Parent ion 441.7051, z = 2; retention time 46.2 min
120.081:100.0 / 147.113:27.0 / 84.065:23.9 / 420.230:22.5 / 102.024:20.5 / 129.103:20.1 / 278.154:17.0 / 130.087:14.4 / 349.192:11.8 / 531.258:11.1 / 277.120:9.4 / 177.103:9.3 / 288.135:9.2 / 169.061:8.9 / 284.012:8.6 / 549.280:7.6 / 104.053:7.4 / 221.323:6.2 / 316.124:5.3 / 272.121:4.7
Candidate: EGFEAAMK
Reliability: confident, 99%
Other candidates: nothing close
Chemical formula: C38H59N9O13S | Theoretical neutral mass: 881.3953 Da | Mass error: +0.4 ppm | From protein: Alanine--tRNA ligase (alaS, Q04JW5) | Protein positions: 422-429 | Order not shown by the fragments: E1-F3
Peak annotations:
120.081:100.0 <imm F> / 147.113:27.0 <y1> / 84.065:23.9 <none> / 420.230:22.5 <y4> / 102.024:20.5 <none> / 129.103:20.1 <y1-H2O> / 278.154:17.0 <y2> / 130.087:14.4 <y1-NH3> / 349.192:11.8 <y3> / 531.258:11.1 <y5-H2O> / 277.120:9.4 <int. FE> / 177.103:9.3 <none> / 288.135:9.2 <none> / 169.061:8.9 <b2-H2O> / 284.012:8.6 <none> / 549.280:7.6 <y5> / 104.053:7.4 <imm M> / 221.323:6.2 <none> / 316.124:5.3 <b3-H2O> / 272.121:4.7 <none>

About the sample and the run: Organisms in this study: Streptococcus pneumoniae TIGR4 and Streptococcus pneumoniae D39. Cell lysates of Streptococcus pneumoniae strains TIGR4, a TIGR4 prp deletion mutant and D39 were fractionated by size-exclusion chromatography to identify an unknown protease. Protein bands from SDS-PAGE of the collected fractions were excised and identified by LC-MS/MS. Digestion: trypsin. Spectrometer: Q Exactive HF.